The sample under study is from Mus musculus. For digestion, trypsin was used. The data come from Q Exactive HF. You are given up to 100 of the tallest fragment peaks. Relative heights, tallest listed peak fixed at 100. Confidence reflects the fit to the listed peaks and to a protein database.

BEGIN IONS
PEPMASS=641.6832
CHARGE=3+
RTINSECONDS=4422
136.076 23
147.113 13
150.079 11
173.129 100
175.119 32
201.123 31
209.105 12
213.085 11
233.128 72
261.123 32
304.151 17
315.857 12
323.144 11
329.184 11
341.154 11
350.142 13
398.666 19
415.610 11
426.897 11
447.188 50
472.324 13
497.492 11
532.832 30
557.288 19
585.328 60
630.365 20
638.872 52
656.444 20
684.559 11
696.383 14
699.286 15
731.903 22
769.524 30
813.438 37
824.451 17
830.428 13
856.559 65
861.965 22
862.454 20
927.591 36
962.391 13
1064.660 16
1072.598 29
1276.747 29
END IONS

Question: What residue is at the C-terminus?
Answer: That is arginine (R).

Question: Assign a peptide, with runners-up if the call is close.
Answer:
* TVPYADPDHASLK(+56.03)ILAR (0.90)

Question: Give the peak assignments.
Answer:
ion	m/z
Imm-Y	136.08
a2	173.13
y1	175.12
b2	201.12
int(HA)	209.11
int(DP)	213.09
int(PY-CO)	233.13
int(PY)	261.12
int(PYAD)	447.19
y4	472.32
y9++	532.83
y11-NH3++	630.37
y11++	638.87
y5	656.44
y12++	696.38
y13++	731.90
y6	769.52
y14++	813.44
b15-H2O++	830.43
y7	856.56
y15++	861.97
y8	927.59
y9	1064.66
y11	1276.75